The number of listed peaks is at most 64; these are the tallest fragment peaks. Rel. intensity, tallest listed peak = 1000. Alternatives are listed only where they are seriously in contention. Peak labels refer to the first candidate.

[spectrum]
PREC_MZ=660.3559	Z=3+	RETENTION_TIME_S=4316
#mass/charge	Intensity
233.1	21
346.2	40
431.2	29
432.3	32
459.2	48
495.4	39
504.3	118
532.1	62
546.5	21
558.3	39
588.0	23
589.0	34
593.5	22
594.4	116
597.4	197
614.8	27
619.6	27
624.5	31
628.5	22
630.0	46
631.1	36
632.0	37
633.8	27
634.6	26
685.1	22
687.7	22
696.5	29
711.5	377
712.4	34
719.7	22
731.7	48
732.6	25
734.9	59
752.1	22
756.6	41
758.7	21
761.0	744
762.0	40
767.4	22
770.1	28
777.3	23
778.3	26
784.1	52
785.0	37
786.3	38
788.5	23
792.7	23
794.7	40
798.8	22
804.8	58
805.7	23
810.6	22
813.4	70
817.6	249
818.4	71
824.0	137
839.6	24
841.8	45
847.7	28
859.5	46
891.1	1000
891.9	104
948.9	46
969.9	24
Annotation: 432.3 [y4], 813.4 [y8], 504.3 [y9 2+], 597.4 [y10 2+], 711.5 [y12 2+], 761.0 [y13 2+], 817.6 [y14 2+], 891.1 [y15 2+], 594.4 [y15 3+], 346.2 [b3], 459.2 [b4], 558.3 [b5], 786.3 [b7]
Peptide candidates:
#1 VVFIVDLWH[Carbamidomethyl]PNVAGAER	probable
Modified residues: carbamidomethylation on H9
Calculated mass: 1978.0425 Da
Mass error: +1.7 ppm
Explained intensity: 63%
Order taken from the database: D6-L7, P10-A13, G14-R17

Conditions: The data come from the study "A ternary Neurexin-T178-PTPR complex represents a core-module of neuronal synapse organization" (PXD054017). The study covers Mus musculus and Rattus norvegicus. The sample: material: brain membrane fraction; treatment: affinity purification with anti-GBRG2; method: Orbitrap Elite, CID top10. Proteins were subjected to digestion with trypsin. Which fragmentation method? CID. Fragments were measured at unit resolution, so match them within 0.5 m/z.